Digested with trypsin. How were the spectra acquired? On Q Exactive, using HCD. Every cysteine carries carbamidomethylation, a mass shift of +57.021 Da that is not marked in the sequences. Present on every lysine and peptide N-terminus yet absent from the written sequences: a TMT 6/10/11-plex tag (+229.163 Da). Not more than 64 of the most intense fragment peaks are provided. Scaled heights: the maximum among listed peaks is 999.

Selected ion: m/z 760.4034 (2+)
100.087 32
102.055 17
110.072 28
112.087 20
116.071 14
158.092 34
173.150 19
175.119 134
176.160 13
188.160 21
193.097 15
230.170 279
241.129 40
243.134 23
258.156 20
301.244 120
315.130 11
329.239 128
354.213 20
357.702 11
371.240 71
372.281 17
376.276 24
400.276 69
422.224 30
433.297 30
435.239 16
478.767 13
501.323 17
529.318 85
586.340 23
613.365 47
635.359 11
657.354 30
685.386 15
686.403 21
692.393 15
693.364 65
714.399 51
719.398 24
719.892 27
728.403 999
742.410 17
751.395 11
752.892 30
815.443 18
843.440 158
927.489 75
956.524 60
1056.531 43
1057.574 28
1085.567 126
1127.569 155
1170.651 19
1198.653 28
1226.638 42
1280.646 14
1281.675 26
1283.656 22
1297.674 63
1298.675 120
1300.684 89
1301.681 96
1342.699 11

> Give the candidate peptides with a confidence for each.
* VAEGQELELM(ox)R (very strong)

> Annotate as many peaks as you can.
precursor-CH4SO++ at 728.403 | cleaved tag at 230.170 | b6 at 843.440 | y10-CH4SO at 1127.569 | y1 at 175.119 | b1 at 329.239 | b8 at 1085.567 | a1 at 301.244 | b3 at 529.318 | y8-CH4SO at 927.489 | y3-CH4SO at 371.240 | b2 at 400.276 | b7 at 956.524 | b5 at 714.399 | y5-CH4SO at 613.365 | y9-CH4SO at 1056.531 | y1-NH3 at 158.092 | b9 at 1198.653 | a8 at 1057.574 | b4 at 586.340 | a5 at 686.403 | Imm-R-NH3 at 112.087 | y2-CH4SO at 258.156 | a9 at 1170.651 | a6 at 815.443 | Imm-E at 102.055 | a3 at 501.323 | a2 at 372.281 | y6-CH4SO at 742.410 | y3 at 435.239 | precursor-H2O++ at 751.395 | EGQ internal at 315.130

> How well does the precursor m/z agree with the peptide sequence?
Expected m/z 760.4030; deviation +0.5 ppm.

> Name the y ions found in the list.
y1 and y3.

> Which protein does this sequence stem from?
Apolipoprotein B receptor (Apobr, A0A0G2K7M4), residues 498 to 508.

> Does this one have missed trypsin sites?
It has none.